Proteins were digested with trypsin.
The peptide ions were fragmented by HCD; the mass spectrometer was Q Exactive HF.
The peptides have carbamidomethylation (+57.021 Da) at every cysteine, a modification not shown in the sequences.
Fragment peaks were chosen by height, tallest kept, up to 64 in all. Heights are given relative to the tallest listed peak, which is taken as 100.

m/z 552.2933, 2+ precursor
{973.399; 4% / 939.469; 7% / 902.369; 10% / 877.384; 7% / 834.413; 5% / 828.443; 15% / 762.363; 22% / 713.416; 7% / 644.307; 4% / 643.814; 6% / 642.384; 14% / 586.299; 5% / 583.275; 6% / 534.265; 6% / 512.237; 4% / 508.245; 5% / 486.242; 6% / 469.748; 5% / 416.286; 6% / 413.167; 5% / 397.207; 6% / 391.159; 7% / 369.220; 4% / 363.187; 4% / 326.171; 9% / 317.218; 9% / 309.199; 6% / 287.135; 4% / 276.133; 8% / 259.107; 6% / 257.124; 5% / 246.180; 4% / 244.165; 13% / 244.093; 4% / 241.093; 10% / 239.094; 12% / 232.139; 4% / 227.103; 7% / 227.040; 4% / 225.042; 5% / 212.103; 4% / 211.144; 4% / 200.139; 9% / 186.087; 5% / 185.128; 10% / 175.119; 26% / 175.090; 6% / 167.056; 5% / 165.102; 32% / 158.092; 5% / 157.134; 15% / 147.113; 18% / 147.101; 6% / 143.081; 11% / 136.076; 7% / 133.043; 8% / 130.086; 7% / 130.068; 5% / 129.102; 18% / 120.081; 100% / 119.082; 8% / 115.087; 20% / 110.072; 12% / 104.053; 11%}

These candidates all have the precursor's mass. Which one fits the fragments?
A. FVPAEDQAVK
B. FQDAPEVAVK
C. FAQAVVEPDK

Candidate B: FQDAPEVAVK. A count of matched b and y ions gives 3 for A, 9 for B and 1 for C.

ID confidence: very strong, 99%
Ion assignments:
mz,ion
120.081,immonium F
129.102,y(1)-H2O
130.086,y(1)-NH3
147.113,y(1)
246.180,y(2)
259.107,b(2)-NH3
276.133,b(2)
317.218,y(3)
326.171,int(PEV)
391.159,b(3)
397.207,int(APEV)
413.167,int(DAPE)
416.286,y(4)
469.748,y(9)-H2O++
642.384,y(6)
713.416,y(7)
828.443,y(8)